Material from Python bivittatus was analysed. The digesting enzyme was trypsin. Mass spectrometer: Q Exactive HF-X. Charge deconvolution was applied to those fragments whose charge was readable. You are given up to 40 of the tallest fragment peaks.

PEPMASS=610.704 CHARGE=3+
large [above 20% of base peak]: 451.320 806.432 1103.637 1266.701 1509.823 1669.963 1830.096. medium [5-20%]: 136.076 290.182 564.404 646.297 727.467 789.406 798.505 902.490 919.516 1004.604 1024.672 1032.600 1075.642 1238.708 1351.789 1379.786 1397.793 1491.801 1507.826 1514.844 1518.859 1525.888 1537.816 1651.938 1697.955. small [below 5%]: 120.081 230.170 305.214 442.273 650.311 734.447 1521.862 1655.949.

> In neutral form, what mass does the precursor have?
It is 1829.090 Da, since (m/z − 1.00728) × 3 gives that value.

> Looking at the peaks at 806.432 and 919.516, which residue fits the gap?
The distance between the peaks is 113.084, which fits the residue mass of leucine or isoleucine (L/I), 113.084.

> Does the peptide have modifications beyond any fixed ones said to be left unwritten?
Yes. Mods: a TMTpro tag on the N-terminus and a TMTpro tag on K10.

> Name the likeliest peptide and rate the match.
[TMTpro]-ERTDLIAYLK[TMTpro]
Reliability: 0.98

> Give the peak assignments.
y1: 451.320
y2: 564.404
y3: 727.467
y4: 798.505
y6: 1024.672
b4: 806.432
b5: 919.516
b6: 1032.600
b7: 1103.637
b8: 1266.701
b9: 1379.786
b4-17: 789.406
b5-17: 902.490
a6: 1004.604
a7: 1075.642
a8: 1238.708
a9: 1351.789
precursor: 1830.096
Y immonium: 136.076
whole tag: 305.214

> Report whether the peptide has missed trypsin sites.
Uncut after R2; total 1.

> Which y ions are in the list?
y1, y2, y3, y4 and y6.

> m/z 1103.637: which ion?
For m/z 1103.637, the assignment is b7: the first 7 residues (ERTDLIA), charge 1+.